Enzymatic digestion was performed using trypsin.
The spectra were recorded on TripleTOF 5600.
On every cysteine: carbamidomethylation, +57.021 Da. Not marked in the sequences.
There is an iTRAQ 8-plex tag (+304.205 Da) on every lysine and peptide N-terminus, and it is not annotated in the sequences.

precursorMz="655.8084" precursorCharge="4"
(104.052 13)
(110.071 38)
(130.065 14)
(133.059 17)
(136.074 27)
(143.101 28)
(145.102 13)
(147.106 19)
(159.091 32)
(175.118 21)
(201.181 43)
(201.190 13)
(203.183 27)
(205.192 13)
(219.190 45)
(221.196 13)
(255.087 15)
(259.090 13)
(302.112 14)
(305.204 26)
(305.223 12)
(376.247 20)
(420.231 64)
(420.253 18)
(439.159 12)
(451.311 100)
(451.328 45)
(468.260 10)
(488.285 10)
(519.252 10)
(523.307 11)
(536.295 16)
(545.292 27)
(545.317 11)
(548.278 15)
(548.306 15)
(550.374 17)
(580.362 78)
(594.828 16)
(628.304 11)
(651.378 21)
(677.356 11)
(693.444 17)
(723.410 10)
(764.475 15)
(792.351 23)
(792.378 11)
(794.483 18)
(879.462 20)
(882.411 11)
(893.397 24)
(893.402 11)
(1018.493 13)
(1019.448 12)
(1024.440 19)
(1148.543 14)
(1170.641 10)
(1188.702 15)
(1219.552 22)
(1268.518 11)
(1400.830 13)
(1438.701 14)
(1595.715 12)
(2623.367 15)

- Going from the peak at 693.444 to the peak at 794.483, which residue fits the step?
  For a gap of 101.039, the match is threonine (T), with residue mass 101.048.

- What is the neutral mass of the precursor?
  The m/z less the proton mass (1.00728), all multiplied by 4, is 2619.204 Da.

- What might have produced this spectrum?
  DQEDTMEDWDQETLEK
P(correct): 0.99
Close rivals: none in contention

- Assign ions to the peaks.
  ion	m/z
y1	451.311
y2	580.362
b1	420.231
imm. W	159.091
b6	1024.440
y4	794.483
y3	693.444
b2	548.306
imm. M	104.052
b8	1268.518
b4	792.378
b5	893.402

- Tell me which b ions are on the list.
  b1, b2, b4, b5, b6 and b8.

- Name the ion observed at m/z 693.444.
  The m/z 693.444 peak is y3, meaning the last 3 residues (LEK), charge 1+.

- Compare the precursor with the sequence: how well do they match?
  That is an error of -2.4 ppm, since the calculated m/z is 655.8100.